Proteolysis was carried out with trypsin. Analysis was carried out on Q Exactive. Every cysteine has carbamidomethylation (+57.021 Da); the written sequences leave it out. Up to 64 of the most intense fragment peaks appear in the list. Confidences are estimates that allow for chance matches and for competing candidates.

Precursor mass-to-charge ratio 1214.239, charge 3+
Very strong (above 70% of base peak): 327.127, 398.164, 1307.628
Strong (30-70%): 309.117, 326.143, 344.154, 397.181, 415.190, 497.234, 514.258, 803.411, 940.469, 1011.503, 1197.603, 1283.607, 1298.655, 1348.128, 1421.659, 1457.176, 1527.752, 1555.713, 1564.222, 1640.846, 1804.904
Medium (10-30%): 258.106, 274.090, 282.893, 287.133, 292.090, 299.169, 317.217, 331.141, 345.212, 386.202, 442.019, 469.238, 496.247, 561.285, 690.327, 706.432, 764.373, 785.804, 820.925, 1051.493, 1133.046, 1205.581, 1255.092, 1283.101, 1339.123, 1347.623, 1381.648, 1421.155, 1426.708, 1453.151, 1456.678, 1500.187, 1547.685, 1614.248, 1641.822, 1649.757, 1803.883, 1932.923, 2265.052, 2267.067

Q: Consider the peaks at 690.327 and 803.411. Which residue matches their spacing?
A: The spacing of 113.084 matches leucine or isoleucine (L/I), whose residue mass is 113.084.

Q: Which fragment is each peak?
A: 398.16 is b4-NH3 | 327.13 is b3-NH3 | 1011.50 is y9 | 1298.66 is y12 | 1527.75 is y14 | 1421.66 is y25 2+ isotope | 1283.61 is y23 2+ isotope | 344.15 is b3 | 415.19 is b4 | 940.47 is y8 | 1555.71 is y28-NH3 2+ | 1197.60 is y11 | 514.26 is b5 | 1640.85 is y15 | 1348.13 is y24 2+ isotope | 497.23 is b5-NH3 | 326.14 is b3-H2O | 803.41 is y7 | 1457.18 is y26 2+ isotope | 397.18 is b4-H2O | 1564.22 is y28 2+ | 1421.16 is y25 2+ | 317.22 is y3 | 496.25 is b5-H2O | 1426.71 is y13 | 690.33 is y6 | 287.13 is int SQA | 1932.92 is y17 | 1500.19 is y27 2+ | 1283.10 is y23 2+ | 1803.88 is y16 | 764.37 is y14 2+ | 1339.12 is y24-NH3 2+ | 1347.62 is y24 2+ | 561.29 is y5 | 299.17 is int QAV | 1456.68 is y26 2+ | 258.11 is int QE | 386.20 is int SQAV | 820.93 is y15 2+ | 1133.05 is y20 2+

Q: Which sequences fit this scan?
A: {"QSQAVQSAFEGNEGFQEYLTQTSVAHLEEDAVK": 0.99}

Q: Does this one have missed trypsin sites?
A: The peptide contains none.